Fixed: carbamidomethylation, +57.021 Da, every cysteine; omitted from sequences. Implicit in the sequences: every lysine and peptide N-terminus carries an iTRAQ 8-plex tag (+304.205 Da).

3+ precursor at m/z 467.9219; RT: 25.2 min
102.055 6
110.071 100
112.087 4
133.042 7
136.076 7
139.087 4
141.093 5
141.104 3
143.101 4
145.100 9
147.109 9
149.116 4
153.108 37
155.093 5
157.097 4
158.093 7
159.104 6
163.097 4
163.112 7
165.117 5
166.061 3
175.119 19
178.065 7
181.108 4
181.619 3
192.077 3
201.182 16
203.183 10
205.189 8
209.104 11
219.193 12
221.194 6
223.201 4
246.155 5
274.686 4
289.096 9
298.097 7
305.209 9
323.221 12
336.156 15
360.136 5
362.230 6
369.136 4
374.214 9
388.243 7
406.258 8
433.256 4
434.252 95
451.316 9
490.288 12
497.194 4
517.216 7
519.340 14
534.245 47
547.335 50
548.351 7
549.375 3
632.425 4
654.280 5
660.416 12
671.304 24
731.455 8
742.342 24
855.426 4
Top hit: ELIAHCQAR
Posterior probability: 99%
Error: -4.5 ppm
Matched intensity: 65%
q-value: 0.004
Precursor neutral mass: 1400.744 Da
Cleavage: one end was not made by the enzyme
Matched peaks: {"y1": 175.119, "y2": 246.155, "y3": 374.214, "y4": 534.245, "y5": 671.304, "y5++": 336.156, "y6": 742.342, "y7": 855.426, "b1": 434.252, "b2": 547.335, "b4": 731.455, "y1-NH3": 158.093, "y4-NH3": 517.216, "y5-NH3": 654.280, "a1": 406.258, "a2": 519.340, "a3": 632.425, "int. AH-CO": 181.108, "int. AH": 209.104, "int. CQ": 289.096, "int. HC": 298.097, "int. CQA": 360.136, "int. AHC": 369.136, "int. AHCQ": 497.194, "imm E": 102.055, "imm H": 110.071, "imm R-NH3": 112.087, "imm C(cam)": 133.042}

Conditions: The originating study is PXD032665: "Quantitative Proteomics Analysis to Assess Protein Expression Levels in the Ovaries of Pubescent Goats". Source species: Capra hircus. The protease here was trypsin. Instrument | Q Exactive HF.